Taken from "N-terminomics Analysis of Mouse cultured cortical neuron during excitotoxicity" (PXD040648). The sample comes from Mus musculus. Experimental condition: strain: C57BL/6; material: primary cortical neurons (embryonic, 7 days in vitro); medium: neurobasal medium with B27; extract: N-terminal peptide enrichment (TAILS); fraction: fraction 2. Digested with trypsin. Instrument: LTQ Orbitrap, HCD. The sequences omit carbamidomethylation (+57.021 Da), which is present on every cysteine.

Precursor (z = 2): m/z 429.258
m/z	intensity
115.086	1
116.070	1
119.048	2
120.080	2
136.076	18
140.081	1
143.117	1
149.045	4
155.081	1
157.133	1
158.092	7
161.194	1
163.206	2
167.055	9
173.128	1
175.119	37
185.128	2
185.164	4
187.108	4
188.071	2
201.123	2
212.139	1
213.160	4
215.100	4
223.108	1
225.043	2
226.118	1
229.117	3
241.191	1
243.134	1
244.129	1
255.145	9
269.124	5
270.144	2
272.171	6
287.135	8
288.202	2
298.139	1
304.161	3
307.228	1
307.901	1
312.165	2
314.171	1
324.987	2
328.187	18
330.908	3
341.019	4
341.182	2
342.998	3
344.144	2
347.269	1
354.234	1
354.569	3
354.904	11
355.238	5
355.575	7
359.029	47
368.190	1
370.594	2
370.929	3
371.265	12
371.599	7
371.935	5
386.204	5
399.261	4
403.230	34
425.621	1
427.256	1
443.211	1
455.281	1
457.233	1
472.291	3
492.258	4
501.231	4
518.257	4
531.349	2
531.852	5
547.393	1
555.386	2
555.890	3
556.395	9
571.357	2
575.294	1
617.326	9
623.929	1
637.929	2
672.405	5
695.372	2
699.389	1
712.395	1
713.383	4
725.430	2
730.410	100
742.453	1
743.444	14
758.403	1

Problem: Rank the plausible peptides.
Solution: [+28.0313]-VLVDVER
Confidence: 90%

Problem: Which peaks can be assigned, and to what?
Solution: y1-NH3 (158.092) | y1 (175.119) | internal LV-CO (185.164) | internal VE-CO (201.123) | internal LV (213.160) | internal VE (229.117) | b2 (241.191) | y2-NH3 (287.135) | y2 (304.161) | internal VDV (314.171) | internal LVD (328.187) | internal DVE (344.144) | y3-NH3 (386.204) | y3 (403.230) | internal LVDV (427.256) | internal VDVE (443.211) | y4-NH3 (501.231) | y4 (518.257) | y5 (617.326) | y6-H2O (712.395) | y6-NH3 (713.383) | y6 (730.410)

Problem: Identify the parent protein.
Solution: U1 small nuclear ribonucleoprotein 70 kDa (Snrnp70, Q62376), residues 174 to 180.

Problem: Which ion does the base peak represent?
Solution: Assignment for m/z 730.410: y6, i.e. the last 6 residues (LVDVER), charge 1+.

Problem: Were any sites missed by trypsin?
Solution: No missed sites.

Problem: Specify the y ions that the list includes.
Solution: y1, y2, y3, y4, y5 and y6.